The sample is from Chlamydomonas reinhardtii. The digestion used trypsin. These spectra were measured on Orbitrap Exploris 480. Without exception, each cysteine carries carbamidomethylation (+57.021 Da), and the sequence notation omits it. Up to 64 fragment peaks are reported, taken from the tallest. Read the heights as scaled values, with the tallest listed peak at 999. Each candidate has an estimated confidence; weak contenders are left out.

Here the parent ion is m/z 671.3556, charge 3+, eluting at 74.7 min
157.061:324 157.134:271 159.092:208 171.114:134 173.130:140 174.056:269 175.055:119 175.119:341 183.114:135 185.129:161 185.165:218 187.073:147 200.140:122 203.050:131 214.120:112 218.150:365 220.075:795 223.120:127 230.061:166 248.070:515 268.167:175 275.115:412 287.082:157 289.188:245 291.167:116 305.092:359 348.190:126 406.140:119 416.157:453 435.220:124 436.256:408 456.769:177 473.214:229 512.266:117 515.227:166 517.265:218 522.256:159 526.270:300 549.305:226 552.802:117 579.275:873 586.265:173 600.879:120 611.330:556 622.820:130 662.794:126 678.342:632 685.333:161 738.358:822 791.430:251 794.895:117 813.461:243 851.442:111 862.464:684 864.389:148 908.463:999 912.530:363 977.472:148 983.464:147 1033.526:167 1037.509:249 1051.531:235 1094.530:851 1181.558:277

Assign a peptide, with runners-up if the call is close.
* FNLHVPAGNTVALVGSSGSGK, 99%

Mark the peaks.
291.167  y3 +SGK
348.190  y4 +G
435.220  y5 +S
522.256  y6 +S
579.275  y7 +G
678.342  y8 +V
791.430  y9 +L
862.464  y10 +A
512.266  b4
611.330  b5 +V
1051.531  b10
526.270  b10^2
1033.526  b10-H2O
517.265  b10-H2O^2
268.167  internal VPA

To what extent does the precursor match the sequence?
Compared with the calculated m/z (671.3568), the error amounts to -1.8 ppm.

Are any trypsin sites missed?
None were missed.

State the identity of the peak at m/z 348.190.
That peak, m/z 348.190, is y4: the last 4 residues (GSGK), charge 1+.

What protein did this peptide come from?
MDR-like ABC transporter (CHLRE_17g725200v5, A0A2K3CQM8), residues 453 to 473.